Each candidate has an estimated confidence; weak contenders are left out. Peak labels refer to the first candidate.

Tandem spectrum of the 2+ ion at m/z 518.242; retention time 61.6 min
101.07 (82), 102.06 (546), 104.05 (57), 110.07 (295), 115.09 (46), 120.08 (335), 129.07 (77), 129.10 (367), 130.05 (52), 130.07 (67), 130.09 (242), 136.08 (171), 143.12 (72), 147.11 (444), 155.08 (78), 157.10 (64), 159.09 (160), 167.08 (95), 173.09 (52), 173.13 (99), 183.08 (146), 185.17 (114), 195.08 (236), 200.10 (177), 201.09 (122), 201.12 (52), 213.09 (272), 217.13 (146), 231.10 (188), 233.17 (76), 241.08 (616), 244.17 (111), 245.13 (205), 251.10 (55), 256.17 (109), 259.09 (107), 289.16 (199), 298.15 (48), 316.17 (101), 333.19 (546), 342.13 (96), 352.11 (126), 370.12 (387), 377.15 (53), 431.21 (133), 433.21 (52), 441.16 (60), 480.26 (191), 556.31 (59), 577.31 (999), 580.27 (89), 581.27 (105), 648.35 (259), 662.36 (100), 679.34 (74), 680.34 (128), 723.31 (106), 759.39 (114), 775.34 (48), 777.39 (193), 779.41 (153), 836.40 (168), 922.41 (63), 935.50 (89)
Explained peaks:
y1 +K	147.11
y2 +W	333.19
y3 +F	480.26
y4 +P	577.31
y4++	289.16
y5 +A	648.35
y6 +E	777.39
b2 +EE	259.09
y1-H2O	129.10
y1-NH3	130.09
y2-NH3	316.17
y6-H2O	759.39
b2-H2O	241.08
b3-H2O	370.12
b4-H2O	441.16
a1	102.06
a2	231.10
int(EA-CO)	173.09
int(EA-H2O)	183.08
int(EA)	201.09
int(PF-CO)	217.13
int(PF)	245.13
int(PFW)	431.21
imm F	120.08
imm W	159.09
Proposed peptide: EEEAPFWK
Reliability: 99%
Modified residues: none; Bonds covered: 6 of 7; Species: Mus musculus; Measured neutral mass: 1034.469 Da

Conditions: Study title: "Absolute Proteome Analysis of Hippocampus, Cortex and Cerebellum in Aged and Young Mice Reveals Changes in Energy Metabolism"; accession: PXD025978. The sample analysed here came from Mus musculus. Recorded for this sample: strain: C57BL/10J; extract: SDS lysate, MED FASP LysC and trypsin digest. Proteolysis was carried out with trypsin. Instrument used: Q Exactive HF. Fragmentation used: HCD.